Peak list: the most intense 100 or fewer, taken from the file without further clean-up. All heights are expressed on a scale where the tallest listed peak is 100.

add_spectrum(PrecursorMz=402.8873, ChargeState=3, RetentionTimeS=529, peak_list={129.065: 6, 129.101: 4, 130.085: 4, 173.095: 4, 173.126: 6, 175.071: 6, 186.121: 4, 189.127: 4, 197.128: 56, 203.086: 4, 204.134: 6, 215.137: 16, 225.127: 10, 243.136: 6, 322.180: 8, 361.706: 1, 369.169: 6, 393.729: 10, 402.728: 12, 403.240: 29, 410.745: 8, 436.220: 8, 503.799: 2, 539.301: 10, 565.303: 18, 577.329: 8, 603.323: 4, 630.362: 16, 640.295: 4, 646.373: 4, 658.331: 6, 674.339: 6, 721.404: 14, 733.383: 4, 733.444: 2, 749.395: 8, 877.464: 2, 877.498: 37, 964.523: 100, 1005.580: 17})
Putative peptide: EISGVRPYTGK - high, 99%
Molecular formula: C53H87N15O17
Mass error: -0.3 ppm
Share of listed intensity explained: 49%
Cleavages seen: 7 of 10
Precursor neutral mass: 1205.640 Da
Fragment ions:
m/z 130.085: y1-NH3+
m/z 204.134: y2+
m/z 215.137: a2+
m/z 225.127: b2-H2O+
m/z 243.136: b2+
m/z 322.180: y9+++
m/z 410.745: y7++
m/z 539.301: y10++
m/z 565.303: y5+
m/z 721.404: y6+
m/z 877.498: y8+
m/z 964.523: y9+

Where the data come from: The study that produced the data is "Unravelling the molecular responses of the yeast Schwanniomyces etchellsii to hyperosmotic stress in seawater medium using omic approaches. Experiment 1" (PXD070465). Sample details: organism: Schwanniomyces etchellsii; strain: CECT 11406; material: yeast cells. Peptides were generated by digestion with trypsin. The spectra were recorded on TripleTOF 6600+.